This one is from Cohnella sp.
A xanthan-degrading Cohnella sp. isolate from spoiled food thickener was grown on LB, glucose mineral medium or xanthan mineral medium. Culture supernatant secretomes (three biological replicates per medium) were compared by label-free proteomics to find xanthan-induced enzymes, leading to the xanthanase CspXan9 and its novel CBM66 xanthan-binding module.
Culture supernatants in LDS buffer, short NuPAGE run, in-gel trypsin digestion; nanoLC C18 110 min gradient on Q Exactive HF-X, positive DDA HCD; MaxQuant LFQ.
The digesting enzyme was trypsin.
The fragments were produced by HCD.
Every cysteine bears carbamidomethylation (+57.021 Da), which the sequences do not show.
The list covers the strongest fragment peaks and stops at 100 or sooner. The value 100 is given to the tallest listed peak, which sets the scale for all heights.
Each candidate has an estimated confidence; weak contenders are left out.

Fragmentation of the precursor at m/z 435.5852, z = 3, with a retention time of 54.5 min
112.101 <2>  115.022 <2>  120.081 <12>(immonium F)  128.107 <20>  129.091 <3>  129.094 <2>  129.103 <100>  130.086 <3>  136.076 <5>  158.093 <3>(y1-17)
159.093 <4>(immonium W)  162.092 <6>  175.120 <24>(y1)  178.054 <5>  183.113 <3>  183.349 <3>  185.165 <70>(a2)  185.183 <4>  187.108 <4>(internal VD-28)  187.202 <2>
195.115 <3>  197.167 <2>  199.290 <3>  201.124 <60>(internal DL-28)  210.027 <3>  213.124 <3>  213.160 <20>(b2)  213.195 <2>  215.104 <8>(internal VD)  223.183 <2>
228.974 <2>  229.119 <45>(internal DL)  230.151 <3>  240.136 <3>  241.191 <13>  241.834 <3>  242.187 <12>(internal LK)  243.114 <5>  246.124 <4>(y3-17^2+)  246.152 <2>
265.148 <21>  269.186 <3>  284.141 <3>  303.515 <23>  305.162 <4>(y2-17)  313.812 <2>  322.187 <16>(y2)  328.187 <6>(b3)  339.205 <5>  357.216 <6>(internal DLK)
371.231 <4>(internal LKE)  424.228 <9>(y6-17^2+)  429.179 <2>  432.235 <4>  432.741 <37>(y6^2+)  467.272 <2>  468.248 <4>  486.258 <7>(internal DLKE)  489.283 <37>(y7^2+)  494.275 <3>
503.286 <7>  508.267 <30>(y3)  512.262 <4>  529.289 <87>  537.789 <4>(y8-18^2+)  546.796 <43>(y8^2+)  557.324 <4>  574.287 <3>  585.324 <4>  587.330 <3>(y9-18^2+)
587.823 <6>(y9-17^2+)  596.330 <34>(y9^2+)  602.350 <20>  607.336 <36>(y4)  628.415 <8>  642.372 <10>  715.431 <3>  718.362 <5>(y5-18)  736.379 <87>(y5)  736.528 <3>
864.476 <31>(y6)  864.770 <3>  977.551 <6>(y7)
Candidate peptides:
* IVDLKEVWFR - high, 99%
PTMs: none
Elemental formula: C63H97N15O15
Error: +3.8 ppm
Matched intensity: 61%
Bond coverage: 9 of 9
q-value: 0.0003
Observed mass: 1303.734 Da
Order taken from the database: none